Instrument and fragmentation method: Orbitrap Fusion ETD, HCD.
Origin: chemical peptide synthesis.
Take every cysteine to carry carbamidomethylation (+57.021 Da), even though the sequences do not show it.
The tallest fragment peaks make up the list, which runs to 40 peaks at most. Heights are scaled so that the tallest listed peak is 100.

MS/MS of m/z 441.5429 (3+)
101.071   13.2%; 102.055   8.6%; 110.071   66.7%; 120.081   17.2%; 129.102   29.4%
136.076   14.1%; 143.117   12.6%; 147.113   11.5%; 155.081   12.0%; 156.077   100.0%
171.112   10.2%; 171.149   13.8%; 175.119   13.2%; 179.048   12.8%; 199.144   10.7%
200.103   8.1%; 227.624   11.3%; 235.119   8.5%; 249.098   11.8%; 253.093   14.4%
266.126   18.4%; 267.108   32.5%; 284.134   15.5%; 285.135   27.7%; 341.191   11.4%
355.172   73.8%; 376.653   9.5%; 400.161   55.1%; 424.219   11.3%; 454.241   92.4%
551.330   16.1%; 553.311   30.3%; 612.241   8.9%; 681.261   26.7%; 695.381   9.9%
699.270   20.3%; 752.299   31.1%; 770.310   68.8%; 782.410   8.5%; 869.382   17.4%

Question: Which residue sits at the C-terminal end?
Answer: H = histidine.

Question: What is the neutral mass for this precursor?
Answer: Subtract 1.00728 from the m/z and multiply the result by 3: 1321.607 Da.

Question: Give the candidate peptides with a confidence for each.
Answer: FHDPDSAVVAQH (confidence 0.99)

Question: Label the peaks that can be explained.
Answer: 156.077: y1, 284.134: y2, 355.172: y3, 454.241: y4, 227.624: y4 2+, 553.311: y5, 285.135: b2, 400.161: b3, 612.241: b5, 699.270: b6, 770.310: b7, 869.382: b8, 266.126: y2-H2O, 267.108: y2-NH3, 681.261: b6-H2O, 752.299: b7-H2O, 376.653: b7-H2O 2+, 143.117: int AV-CO, 171.112: int AV, 171.149: int VV-CO, 199.144: int VV, 200.103: int AQ, 253.093: int HD, 101.071: imm(Q), 110.071: imm(H), 120.081: imm(F)

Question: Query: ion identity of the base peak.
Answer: Ion y1 is the peak at m/z 156.077: the last residue (H), charge 1+.

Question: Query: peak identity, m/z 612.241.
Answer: You are looking at b5 at m/z 612.241, which corresponds to the first 5 residues (FHDPD), charge 1+.

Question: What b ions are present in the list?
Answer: b2, b3, b5, b6, b7 and b8.